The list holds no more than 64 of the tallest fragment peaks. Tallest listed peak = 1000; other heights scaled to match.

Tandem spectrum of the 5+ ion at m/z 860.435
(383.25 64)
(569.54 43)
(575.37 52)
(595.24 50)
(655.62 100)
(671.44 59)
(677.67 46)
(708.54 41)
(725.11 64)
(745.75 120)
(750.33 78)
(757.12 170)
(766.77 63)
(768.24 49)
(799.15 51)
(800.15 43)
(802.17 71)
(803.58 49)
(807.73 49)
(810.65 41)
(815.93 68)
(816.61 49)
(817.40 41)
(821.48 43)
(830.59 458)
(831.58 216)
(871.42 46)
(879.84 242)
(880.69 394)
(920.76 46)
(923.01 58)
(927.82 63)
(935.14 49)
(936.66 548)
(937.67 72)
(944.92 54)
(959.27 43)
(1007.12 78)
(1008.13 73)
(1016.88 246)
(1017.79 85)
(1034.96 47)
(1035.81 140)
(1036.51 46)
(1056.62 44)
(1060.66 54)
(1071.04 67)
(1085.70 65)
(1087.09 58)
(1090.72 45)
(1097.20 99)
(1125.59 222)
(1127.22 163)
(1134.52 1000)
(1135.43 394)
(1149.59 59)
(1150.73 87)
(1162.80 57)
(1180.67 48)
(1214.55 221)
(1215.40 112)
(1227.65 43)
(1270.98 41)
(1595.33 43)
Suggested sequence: KPPDADGC[+57.0215]LHADPDLGVLC[+57.0215]PTGC[+71.0371]QLQDTLVKQERPVRK [35%]
Neutral mass: 4297.139 Da
Peak assignments: 655.62 is y5, 745.75 is b14^2+, 799.15 is y13^2+, 830.59 is b16^2+, 879.84 is b17^2+, 880.69 is y22^3+, 936.66 is b18^2+, 1016.88 is b19^2+, 1085.70 is y18^2+, 1125.59 is y19-NH3^2+ or y19-H2O^2+, 1134.52 is y19^2+, 1214.55 is y20^2+

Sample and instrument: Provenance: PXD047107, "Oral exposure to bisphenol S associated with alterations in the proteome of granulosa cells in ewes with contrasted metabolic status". Sample origin: Ovis aries. Enzyme: trypsin. For these measurements the instrument was LTQ Orbitrap Velos. Fragment masses are of low resolution, good to about 0.5 m/z.